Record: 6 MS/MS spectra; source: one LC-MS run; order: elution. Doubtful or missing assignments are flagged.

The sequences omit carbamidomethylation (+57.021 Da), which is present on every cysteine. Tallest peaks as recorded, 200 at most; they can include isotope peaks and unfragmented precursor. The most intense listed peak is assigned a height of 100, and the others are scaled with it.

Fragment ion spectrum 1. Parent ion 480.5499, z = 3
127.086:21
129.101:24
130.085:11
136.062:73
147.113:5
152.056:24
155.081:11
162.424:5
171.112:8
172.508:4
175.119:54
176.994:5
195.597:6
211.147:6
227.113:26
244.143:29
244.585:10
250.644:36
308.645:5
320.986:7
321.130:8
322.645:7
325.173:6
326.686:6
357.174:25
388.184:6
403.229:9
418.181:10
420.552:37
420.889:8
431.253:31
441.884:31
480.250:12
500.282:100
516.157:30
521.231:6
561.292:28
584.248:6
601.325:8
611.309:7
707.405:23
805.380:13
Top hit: SRPSM[Oxidation]S[Phospho]PTPLDR (0.85); SRPS[Phospho]M[Oxidation]SPTPLDR (0.15)
The site of the modification is ambiguous.
Modifications: oxidation on M5 and phosphorylation on S6
Elemental formula: C55H95N18O23PS
Precursor mass error: +0.2 ppm
Measured neutral mass: 1438.628 Da
Fragment assignments, assuming the first:
175.12: y1
227.11: b2-NH3
244.14: b2
250.64: y4++
322.65: b6-H3PO4++
403.23: y3
500.28: y4
601.33: y5

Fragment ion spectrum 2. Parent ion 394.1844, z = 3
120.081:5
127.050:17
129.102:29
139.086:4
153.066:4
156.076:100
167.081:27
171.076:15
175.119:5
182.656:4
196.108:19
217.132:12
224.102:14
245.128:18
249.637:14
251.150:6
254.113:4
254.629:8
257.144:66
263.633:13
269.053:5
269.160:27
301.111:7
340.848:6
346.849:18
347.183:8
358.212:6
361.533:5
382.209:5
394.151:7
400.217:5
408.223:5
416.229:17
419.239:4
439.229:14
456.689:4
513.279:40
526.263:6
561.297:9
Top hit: TS[Phospho]PSKSPFLH (0.75); T[Phospho]SPSKSPFLH (0.25)
The site of the modification is ambiguous.
Measured neutral mass: 1179.531 Da
Fragment assignments, assuming the first:
120.08: imm. F
156.08: y1
171.08: b2-H3PO4
217.13: internal PF-CO
245.13: internal PF
251.15: y2-H2O
257.14: y4++
269.05: b2
269.16: y2
358.21: internal PFL
400.22: internal PSKS
408.22: y7++
416.23: y3
513.28: y4

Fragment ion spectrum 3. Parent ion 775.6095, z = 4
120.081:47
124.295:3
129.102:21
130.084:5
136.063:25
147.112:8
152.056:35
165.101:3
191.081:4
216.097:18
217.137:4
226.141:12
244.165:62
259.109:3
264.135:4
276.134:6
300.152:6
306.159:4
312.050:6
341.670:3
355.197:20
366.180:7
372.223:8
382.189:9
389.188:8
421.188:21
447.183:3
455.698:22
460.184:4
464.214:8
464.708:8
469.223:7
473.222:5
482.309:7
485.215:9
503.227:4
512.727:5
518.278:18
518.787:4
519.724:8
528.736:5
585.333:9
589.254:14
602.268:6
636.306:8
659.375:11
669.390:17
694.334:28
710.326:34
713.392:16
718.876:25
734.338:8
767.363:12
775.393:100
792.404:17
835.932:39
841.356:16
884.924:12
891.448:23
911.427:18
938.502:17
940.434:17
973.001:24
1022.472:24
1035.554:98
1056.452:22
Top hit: MIHSPQM[Oxidation]SQFQSLTHQS[Phospho]PPQQNVQPK (0.85)
Modifications: oxidation on M7 and phosphorylation on S17
Elemental formula: C129H204N39O44PS2
Precursor mass error: -0.5 ppm
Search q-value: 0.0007
Measured neutral mass: 3098.409 Da
Fragment assignments:
120.08: imm. F
129.10: y1-H2O
130.08: y1-NH3
147.11: y1
216.10: internal SQ
217.14: a2
244.17: y2
276.13: internal QF
355.20: y3-NH3
372.22: y3
382.19: b3
421.19: b7++
455.70: b8-H2O++
460.18: internal SPQM[Oxidation]
464.71: b8++
469.22: b4
518.28: y9++
519.72: b9-H2O++
528.74: b9++
585.33: y5
602.27: b10++
694.33: b6
713.39: y6
734.34: y12++
792.40: y14-H3PO4++
835.93: y15-H3PO4++
841.36: b7
884.92: y15++
938.50: y8
940.43: b16-H2O++
1022.47: y17++
1035.55: y9
1056.45: b9

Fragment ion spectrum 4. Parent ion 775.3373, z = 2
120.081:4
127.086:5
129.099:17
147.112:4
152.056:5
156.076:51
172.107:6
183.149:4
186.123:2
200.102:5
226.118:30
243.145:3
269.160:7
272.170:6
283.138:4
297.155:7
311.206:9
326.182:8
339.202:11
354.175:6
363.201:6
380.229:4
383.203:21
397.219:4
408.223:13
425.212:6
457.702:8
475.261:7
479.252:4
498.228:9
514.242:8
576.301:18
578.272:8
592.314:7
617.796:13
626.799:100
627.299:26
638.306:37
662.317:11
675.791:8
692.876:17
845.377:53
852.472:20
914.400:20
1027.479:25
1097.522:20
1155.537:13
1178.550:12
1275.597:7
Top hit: AGAPGALS[Phospho]PSYDGGLH (0.99)
Modifications: phosphorylation on S8
Elemental formula: C64H97N18O25P
Precursor mass error: -0.6 ppm
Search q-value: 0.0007
Measured neutral mass: 1548.660 Da
Fragment assignments:
156.08: y1
172.11: a3
200.10: b3
226.12: internal GAP
269.16: y2
283.14: internal GAPG
297.16: b4
326.18: y3
339.20: internal PGAL
354.18: b5
383.20: y4
397.22: a6
425.21: b6
457.70: y9-H3PO4++
498.23: y5
514.24: y10-H3PO4++
578.27: y12-H3PO4++
626.80: y13-H3PO4++
627.30: y13-H3PO4++ iso1
662.32: y14-H3PO4++
675.79: y13++
845.38: y8
914.40: y9-H3PO4
1027.48: y10-H3PO4
1155.54: y12-H3PO4

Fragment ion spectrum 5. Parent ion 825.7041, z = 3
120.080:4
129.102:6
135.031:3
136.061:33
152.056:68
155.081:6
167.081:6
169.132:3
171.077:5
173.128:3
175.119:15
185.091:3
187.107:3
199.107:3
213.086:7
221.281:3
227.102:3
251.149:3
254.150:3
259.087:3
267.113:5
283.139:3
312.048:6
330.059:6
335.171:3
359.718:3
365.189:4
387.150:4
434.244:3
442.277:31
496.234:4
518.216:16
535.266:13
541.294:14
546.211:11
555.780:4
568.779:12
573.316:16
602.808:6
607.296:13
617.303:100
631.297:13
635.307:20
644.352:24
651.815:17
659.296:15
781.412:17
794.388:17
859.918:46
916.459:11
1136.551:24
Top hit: YMNHIMVSVS[Phospho]PPEEHAMPIGR (0.95)
Modifications: phosphorylation on S10
Elemental formula: C104H164N29O33PS3
Precursor mass error: -1.7 ppm
Measured neutral mass: 2474.090 Da
Fragment assignments:
175.12: y1
187.11: internal VS
199.11: internal PE-CO
227.10: internal PE
251.15: internal HI
267.11: a2
442.28: y4
496.23: internal MNHI
518.22: a4
546.21: b4
568.78: y10++
573.32: y5
617.30: y11++
631.30: a5
644.35: y6
651.82: y12-H3PO4++
659.30: b5
781.41: y7
859.92: y16-H3PO4++
916.46: y17-H3PO4++
1136.55: y10

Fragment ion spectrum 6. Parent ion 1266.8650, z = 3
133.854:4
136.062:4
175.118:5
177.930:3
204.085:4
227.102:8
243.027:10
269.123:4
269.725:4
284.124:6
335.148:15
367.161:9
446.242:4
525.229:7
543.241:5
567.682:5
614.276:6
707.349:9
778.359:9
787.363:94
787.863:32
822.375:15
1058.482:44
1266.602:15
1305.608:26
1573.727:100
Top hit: LAS[Phospho]PSGS[Phospho]TSS[Phospho]GLEVVAPEGTSAPGGGPGTLDDSATICR (0.10); LAS[Phospho]PS[Phospho]GSTSS[Phospho]GLEVVAPEGTSAPGGGPGTLDDSATICR (0.10); LAS[Phospho]PS[Phospho]GSTS[Phospho]SGLEVVAPEGTSAPGGGPGTLDDSATICR (0.10); LAS[Phospho]PSGS[Phospho]TS[Phospho]SGLEVVAPEGTSAPGGGPGTLDDSATICR (0.10)
The site of the modification is ambiguous.
Measured neutral mass: 3797.573 Da
Fragment assignments, assuming the first:
175.12: y1
227.10: internal PE
269.12: internal PGGG
284.12: internal PEG
335.15: y2
543.24: internal PEGTSA
707.35: y6
778.36: y16-H2O++
787.36: y16++
787.86: y16++ iso1
822.38: y7
1058.48: y22++
1305.61: y12
1573.73: y16

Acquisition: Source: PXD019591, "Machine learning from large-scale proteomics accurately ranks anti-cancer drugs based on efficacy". Sample species: Homo sapiens. Experimental condition: material: cancer cell line. The digest was prepared with trypsin. Instrument of acquisition: Q Exactive Plus.